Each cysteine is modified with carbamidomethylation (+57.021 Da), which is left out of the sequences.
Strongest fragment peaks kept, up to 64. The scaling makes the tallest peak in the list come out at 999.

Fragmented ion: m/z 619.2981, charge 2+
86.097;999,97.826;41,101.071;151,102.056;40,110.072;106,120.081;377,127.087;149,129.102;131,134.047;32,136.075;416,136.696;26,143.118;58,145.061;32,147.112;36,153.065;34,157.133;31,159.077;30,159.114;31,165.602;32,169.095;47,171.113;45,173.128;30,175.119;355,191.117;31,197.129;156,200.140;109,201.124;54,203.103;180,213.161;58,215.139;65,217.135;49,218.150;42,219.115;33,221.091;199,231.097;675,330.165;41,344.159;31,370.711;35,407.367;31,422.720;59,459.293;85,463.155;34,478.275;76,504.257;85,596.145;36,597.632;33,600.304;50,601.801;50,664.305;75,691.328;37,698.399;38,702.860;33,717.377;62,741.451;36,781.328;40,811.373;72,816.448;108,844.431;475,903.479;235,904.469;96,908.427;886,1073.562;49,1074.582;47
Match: TEVPFM[Oxidation]INDR
ID confidence: near certain
Mods: oxidation on M6
Matched intensity: 57%
Cleavages seen: 5 of 9
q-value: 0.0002
Measured neutral mass: 1236.582 Da
Peaks accounted for: 86.10 = immonium L/I, 102.06 = immonium E, 120.08 = immonium F, 175.12 = y1, 197.13 = int(VP), 203.10 = a2, 231.10 = b2, 330.17 = b3, 504.26 = y8^2, 664.31 = y5, 811.37 = y6, 844.43 = y7-CH4SO, 908.43 = y7

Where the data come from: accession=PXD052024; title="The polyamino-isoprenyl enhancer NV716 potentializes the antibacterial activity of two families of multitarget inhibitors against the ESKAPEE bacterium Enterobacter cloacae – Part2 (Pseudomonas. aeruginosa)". Source species: Pseudomonas aeruginosa BWHPSA046. Sample details: strain: PAO1; material: total cell lysate; extract: streptavidin enrichment of desthiobiotin-clicked proteins. Proteins were digested with trypsin. Run on Q Exactive Plus. Processing: isotope clusters collapsed and converted to charge 1; other peaks left as measured.